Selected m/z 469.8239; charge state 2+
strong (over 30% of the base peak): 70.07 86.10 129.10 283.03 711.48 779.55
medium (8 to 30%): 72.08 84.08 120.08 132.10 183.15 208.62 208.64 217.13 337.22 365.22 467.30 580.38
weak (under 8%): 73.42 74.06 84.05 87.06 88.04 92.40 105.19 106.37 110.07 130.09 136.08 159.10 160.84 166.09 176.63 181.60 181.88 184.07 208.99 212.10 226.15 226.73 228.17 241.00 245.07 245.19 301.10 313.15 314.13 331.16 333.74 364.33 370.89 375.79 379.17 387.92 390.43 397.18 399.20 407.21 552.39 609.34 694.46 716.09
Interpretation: KVPKGALLL
ID confidence: 85%
Also possible: anything else - 15%
Calculated monoisotopic mass: 937.6324 Da | Precursor error: +0.9 ppm | Share of listed intensity explained: 36% | Backbone bonds with an ion: 3 of 8 | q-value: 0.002 | Observed mass: 937.633 Da | Residues the ladder does not order: K1-V2, P3-L7
Assigned peaks:
imm P 70.07
imm V 72.08
imm K-NH3 84.08
imm L/I 86.10
y1 132.10
b2 228.17
y2 245.19
int(PKGAL) 467.30
int(PKGALL) 580.38
b7 694.46
y7 711.48

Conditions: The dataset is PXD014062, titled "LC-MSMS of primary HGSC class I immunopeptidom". The sample was sourced from Homo sapiens. Conditions of this sample: material: ovarian tumor tissue; clinical group: high-grade serous ovarian carcinoma; extract: MHC class I immunoprecipitated peptides (W6/32). No enzymatic digestion preceded the measurement of these peptides. The measurements were made on Q Exactive HF.